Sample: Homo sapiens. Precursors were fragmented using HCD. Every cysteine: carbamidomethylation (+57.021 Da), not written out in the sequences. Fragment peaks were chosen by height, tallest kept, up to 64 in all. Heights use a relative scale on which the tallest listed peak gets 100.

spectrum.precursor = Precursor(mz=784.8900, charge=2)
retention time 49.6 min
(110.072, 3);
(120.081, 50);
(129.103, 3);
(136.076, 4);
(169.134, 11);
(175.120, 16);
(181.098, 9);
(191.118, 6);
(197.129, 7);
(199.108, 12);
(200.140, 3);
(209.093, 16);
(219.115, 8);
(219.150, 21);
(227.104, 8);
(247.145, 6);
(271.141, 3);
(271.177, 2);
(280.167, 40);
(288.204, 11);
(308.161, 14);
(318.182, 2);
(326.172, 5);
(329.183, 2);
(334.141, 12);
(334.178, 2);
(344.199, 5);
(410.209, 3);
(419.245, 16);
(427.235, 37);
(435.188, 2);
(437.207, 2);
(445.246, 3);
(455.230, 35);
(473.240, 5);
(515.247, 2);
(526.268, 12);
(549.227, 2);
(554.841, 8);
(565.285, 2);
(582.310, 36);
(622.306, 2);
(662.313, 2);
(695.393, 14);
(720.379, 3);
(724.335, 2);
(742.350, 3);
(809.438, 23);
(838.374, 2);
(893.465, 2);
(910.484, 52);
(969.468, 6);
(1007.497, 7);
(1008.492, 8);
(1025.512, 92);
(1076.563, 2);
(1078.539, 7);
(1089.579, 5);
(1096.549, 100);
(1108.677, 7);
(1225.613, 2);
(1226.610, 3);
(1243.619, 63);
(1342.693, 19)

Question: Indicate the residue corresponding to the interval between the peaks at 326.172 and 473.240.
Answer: The step is 147.068; phenylalanine (F) has residue mass 147.068 and matches it.

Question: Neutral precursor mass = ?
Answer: Neutral mass: 1567.765 Da; formula: (m/z − 1.00728) × 2.

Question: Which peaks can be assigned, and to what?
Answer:
* 175.120 = y1+ +R
* 288.204 = y2+ +L
* 419.245 = y3+ +M
* 582.310 = y4+ +Y
* 695.393 = y5+ +I
* 809.438 = y6+ +N
* 910.484 = y7+ +T
* 1025.512 = y8+ +D
* 1096.549 = y9+ +A
* 1243.619 = y10+ +F
* 622.306 = y10++
* 1342.693 = y11+ +V
* 720.379 = y12++ +P
* 227.104 = b2+ +EP
* 326.172 = b3+ +V
* 473.240 = b4+ +F
* 271.177 = y2-NH3+
* 565.285 = y4-NH3+
* 893.465 = y7-NH3+
* 1007.497 = y8-H2O+
* 1008.492 = y8-NH3+
* 1078.539 = y9-H2O+
* 1225.613 = y10-H2O+
* 209.093 = b2-H2O+
* 308.161 = b3-H2O+
* 455.230 = b4-H2O+
* 526.268 = b5-H2O+
* 742.350 = b7-H2O+
* 969.468 = b9-H2O+
* 199.108 = a2+
* 445.246 = a4+
* 169.134 = int(PV-CO)
* 191.118 = int(FA-CO)
* 197.129 = int(PV)
* 219.115 = int(FA)
* 219.150 = int(VF-CO)
* 247.145 = int(VF)
* 318.182 = int(VFA)
* 329.183 = int(TNI)
* 334.141 = int(FAD)
* 344.199 = int(PVF)
* 435.188 = int(FADT)
* 120.081 = imm. F
* 136.076 = imm. Y
* 1226.610 = y10-H2O+ isotope

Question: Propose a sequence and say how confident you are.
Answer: EPVFADTNIYMLR, probability 99%